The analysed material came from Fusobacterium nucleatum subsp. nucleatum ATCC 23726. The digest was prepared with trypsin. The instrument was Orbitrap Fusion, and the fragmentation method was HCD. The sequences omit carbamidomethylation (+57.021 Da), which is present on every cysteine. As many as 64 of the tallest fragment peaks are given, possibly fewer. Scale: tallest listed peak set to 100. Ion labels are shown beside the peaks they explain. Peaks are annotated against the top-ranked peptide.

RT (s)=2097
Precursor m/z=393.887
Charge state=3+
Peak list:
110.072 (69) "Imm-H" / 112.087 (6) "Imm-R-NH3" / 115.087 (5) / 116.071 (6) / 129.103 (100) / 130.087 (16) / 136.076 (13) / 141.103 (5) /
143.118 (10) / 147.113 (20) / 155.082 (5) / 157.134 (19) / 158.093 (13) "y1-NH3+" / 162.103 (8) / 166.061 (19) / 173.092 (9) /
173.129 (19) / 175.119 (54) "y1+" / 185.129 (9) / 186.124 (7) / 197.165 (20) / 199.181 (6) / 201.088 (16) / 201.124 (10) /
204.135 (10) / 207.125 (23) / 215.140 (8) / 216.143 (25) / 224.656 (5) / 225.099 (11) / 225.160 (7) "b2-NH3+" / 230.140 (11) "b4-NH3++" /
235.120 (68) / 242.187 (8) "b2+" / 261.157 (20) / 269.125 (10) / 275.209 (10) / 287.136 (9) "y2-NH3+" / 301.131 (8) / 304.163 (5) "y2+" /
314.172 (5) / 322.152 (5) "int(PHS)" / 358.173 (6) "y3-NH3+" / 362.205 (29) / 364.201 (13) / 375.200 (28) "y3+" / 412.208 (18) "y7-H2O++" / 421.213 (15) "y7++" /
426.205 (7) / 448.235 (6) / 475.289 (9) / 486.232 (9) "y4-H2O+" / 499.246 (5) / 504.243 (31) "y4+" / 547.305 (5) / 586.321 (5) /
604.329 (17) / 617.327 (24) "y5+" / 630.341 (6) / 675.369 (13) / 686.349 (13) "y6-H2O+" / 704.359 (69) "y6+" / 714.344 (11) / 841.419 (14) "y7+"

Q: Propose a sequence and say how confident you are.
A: KIPHSLEAER
Estimated confidence: 0.99
Probably mixed in: LAEITGGK (2+), giving 147.113 (y1+), 185.129 (b2+), 204.135 (y2+), 261.157 (y3+), 314.172 (b3+), 362.205 (y4+), 475.289 (y5+), 604.329 (y6+), 675.369 (y7+)